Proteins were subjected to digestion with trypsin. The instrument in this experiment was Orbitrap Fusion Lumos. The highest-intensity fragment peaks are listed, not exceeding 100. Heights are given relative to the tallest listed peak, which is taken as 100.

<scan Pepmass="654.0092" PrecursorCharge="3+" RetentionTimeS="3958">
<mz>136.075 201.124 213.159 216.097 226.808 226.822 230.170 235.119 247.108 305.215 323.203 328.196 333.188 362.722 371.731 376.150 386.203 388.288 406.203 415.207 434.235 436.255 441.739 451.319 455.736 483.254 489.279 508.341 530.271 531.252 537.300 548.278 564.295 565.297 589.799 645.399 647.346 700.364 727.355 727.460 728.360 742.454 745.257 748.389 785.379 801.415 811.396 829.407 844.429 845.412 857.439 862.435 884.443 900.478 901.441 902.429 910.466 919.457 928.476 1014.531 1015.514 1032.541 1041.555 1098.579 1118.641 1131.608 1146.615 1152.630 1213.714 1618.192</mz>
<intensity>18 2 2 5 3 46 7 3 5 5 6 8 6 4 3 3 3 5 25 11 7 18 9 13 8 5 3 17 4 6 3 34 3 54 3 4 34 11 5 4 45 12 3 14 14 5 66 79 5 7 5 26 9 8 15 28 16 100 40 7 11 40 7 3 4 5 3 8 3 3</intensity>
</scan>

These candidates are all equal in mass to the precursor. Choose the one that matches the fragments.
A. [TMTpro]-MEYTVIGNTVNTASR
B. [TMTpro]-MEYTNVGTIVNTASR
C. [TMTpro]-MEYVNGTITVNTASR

Best fit: A

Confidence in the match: high, 99%
Peaks accounted for: 136.08 immonium Y, 201.12 int(TV), 213.16 int(VI), 216.10 int(NT), 305.22 intact tag, 333.19 y3, 386.20 int(IGNT), 434.24 y4, 436.26 b1, 530.27 y5-H2O, 531.25 y5-NH3, 537.30 a2, 548.28 y5, 565.30 b2, 647.35 y6, 700.36 a3, 728.36 b3, 748.39 y7, 801.42 a4, 811.40 b4-H2O, 829.41 b4, 844.43 y8-H2O, 845.41 y8-NH3, 862.44 y8, 900.48 a5, 901.44 y9-H2O, 902.43 y9-NH3, 910.47 b5-H2O, 919.46 y9, 928.48 b5, 1014.53 y10-H2O, 1015.51 y10-NH3, 1032.54 y10, 1041.56 b6, 1098.58 b7, 1131.61 y11